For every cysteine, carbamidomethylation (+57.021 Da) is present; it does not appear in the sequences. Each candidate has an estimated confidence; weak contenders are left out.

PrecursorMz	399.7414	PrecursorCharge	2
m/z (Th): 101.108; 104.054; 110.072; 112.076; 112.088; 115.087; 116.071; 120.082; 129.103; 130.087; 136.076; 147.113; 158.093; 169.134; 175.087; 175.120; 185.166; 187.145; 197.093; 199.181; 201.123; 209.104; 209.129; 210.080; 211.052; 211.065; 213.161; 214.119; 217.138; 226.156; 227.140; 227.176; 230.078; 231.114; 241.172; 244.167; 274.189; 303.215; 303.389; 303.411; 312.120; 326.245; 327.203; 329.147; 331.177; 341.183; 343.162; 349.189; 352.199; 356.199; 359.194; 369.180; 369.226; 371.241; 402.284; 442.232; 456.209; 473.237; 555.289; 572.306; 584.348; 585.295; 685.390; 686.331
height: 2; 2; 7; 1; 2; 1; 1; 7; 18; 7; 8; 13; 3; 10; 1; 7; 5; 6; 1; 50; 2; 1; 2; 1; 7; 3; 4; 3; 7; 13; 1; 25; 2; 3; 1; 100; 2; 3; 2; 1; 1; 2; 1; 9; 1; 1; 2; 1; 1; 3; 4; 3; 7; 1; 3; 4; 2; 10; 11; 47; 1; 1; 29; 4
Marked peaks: 101.108 [Imm-K], 129.103 [y1-H2O], 130.087 [y1-NH3], 147.113 [y1], 185.166 [internal-LV-CO], 199.181 [a2], 213.161 [internal-LV], 214.119 [internal-VN], 226.156 [y2-H2O], 227.140 [y2-NH3], 227.176 [b2], 230.078 [internal-ND], 244.167 [y2], 326.245 [b3], 327.203 [internal-LVN], 329.147 [internal-VND], 341.183 [y3-H2O], 359.194 [y3], 442.232 [internal-LVND], 456.209 [y4-NH3], 473.237 [y4], 572.306 [y5], 685.390 [y6]
Best candidate: ILVNDPK
Confidence: confident, 99%
Modified residues: none
Molecular formula: C36H63N9O11
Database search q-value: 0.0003
Source protein: Cyclope, isoform A (cype, Q9VMS1)
Position in protein: 42-48
Stretches of unproven order: none

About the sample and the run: This one is from Drosophila melanogaster. Cleavage enzyme: trypsin. Fragmentation used: HCD.